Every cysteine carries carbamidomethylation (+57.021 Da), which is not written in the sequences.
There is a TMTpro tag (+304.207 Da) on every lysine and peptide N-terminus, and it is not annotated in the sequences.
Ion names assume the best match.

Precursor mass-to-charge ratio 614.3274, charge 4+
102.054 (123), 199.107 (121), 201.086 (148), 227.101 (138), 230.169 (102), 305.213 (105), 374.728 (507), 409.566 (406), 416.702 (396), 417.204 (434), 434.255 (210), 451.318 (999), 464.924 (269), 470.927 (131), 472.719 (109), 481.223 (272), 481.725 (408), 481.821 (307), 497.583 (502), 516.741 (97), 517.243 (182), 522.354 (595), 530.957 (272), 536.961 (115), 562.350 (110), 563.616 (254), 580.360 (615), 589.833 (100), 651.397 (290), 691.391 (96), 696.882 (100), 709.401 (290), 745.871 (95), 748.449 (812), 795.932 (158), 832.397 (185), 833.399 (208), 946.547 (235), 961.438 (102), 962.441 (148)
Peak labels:
- 102.054: immonium E
- 305.213: whole tag
- 374.728: y4²⁺
- 451.318: y1
- 481.821: b3-H3PO4²⁺
- 522.354: y2
- 589.833: precursor-H3PO4⁴⁺
- 651.397: y3
- 745.871: b7-H2O²⁺
- 748.449: y4
- 946.547: y6
Candidate: KRS[+79.9663]PS[+79.9663]PSPTPEAK
Estimated confidence: low
Close rivals: KRS[+79.9663]PSPS[+79.9663]PTPEAK [low]
Neutral mass: 2453.280 Da

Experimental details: Peptides were produced with trypsin as the protease. The method of fragmentation was HCD.